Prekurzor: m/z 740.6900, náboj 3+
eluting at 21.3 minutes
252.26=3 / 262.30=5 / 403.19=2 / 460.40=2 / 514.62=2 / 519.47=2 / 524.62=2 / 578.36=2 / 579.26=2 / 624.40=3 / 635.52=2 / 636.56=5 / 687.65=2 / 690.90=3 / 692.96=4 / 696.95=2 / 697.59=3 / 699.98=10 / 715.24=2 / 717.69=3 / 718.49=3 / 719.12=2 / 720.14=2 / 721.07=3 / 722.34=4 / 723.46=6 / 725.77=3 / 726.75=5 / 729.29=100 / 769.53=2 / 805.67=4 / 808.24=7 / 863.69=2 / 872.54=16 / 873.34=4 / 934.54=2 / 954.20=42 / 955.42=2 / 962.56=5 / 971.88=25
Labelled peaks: [(262.30, "y(2) +SR"), (934.54, "y(8)"), (624.40, "y(11)^2 +AEL"), (692.96, "y(12)^2 +H"), (872.54, "y(15)^2 +EET"), (954.20, "y(16)^2 +Y"), (971.88, "b(16)-NH3^2")]
Proposed sequence: (+57.02)-QKYEETHAELEASQKESR (40%) or QK(+57.02)YEETHAELEASQKESR (30%)
Same sequence; the site is what is uncertain.
Measured neutral mass: 2219.048 Da

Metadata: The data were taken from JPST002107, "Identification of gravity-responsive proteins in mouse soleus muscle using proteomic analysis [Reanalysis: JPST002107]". The sample comes from Mus musculus. Proteins were digested with trypsin. The spectra were recorded on LTQ Orbitrap Elite. Fragment masses are of low resolution, good to about 0.5 m/z.